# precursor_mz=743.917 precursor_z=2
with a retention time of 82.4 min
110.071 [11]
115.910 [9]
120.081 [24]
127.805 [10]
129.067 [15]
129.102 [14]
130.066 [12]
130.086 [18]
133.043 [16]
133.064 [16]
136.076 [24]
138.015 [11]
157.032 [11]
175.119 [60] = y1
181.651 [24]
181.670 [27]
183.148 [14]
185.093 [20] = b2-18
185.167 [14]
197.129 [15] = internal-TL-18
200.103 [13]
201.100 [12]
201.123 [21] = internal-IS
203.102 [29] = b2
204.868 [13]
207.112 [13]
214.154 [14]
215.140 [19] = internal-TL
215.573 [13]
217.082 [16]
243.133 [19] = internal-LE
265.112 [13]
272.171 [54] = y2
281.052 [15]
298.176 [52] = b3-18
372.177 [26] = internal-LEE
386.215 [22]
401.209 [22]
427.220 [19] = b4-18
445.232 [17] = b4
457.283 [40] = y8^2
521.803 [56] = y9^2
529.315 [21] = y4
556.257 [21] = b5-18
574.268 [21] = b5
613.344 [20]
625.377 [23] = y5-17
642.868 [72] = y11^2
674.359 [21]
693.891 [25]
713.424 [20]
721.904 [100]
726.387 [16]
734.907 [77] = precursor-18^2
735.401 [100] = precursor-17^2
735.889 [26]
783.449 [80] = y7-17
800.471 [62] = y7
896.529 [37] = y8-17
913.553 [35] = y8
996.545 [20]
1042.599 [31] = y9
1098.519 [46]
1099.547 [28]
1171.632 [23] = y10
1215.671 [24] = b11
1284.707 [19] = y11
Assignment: TTLEEISALTRPR (confidence 0.99)
Calculated mass: 1485.8151 Da; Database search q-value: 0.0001

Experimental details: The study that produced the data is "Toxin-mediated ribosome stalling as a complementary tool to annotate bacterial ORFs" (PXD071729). Origin (species): Mycobacterium tuberculosis H37Rv. Proteins were proteolysed with trypsin. The spectra were recorded on Orbitrap Eclipse.